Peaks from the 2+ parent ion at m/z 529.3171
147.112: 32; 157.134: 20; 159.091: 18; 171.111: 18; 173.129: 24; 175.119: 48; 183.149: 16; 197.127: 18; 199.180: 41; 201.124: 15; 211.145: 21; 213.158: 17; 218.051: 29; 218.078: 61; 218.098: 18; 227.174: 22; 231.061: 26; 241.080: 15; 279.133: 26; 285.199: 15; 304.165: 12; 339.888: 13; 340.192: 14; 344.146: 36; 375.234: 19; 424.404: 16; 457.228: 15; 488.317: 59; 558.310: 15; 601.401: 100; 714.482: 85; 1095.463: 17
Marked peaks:
* 175.119 = y1 +R
* 375.234 = y3 +TV
* 488.317 = y4 +L
* 601.401 = y5 +I
* 714.482 = y6 +L
* 231.061 = b2 +DD
* 344.146 = b3 +I
* 457.228 = b4 +L
* 173.129 = int TV-CO
* 199.180 = int IL-CO
* 201.124 = int TV
* 227.174 = int IL
Rank 1: DDILILTVR
How sure: secure, 99%
Could also be: -
PTMs: none | Theoretical neutral mass: 1056.6179 Da | Intensity explained: 54% | Bonds covered: 6 of 8 | Observed mass: 1056.620 Da | Residues the ladder does not order: T7-V8

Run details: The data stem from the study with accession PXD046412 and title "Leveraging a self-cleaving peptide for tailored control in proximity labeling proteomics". The specimen is from Homo sapiens. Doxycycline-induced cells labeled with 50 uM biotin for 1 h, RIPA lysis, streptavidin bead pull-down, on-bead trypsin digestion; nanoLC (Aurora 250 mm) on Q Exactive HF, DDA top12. Proteolysis: trypsin. Acquisition was done on Q Exactive HF. The peak lists were processed by MaxQuant, which moves fragments of known charge to their 1+ m/z.